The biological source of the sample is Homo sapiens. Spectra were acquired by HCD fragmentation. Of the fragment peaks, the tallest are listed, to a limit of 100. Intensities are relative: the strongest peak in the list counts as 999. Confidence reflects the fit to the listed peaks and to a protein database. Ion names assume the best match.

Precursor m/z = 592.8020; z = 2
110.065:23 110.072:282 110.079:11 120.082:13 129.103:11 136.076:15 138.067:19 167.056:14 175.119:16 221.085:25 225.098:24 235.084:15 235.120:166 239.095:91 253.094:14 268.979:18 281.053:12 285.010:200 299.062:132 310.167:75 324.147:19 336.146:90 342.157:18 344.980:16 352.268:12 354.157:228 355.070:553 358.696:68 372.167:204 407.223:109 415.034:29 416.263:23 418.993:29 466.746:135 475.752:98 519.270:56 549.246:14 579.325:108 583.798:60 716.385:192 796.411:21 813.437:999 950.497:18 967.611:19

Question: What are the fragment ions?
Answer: imm H at 110.07; imm F at 120.08; imm Y at 136.08; y1 at 175.12; int. SH at 225.10; int. HP at 235.12; b3-H2O at 354.16; y6++ at 358.70; b3 at 372.17; y7++ at 407.22; y4 at 416.26; y8++ at 475.75; y9++ at 519.27; y5 at 579.33; parent-H2O++ at 583.80; y6 at 716.39; y7-NH3 at 796.41; y7 at 813.44; y8 at 950.50

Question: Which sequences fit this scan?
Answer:
1. FSHPHYLAGR	99%

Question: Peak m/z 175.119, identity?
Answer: The ion y1 gives the peak at m/z 175.119; it corresponds to the last residue (R), charge 1+.

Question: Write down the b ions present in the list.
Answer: b3.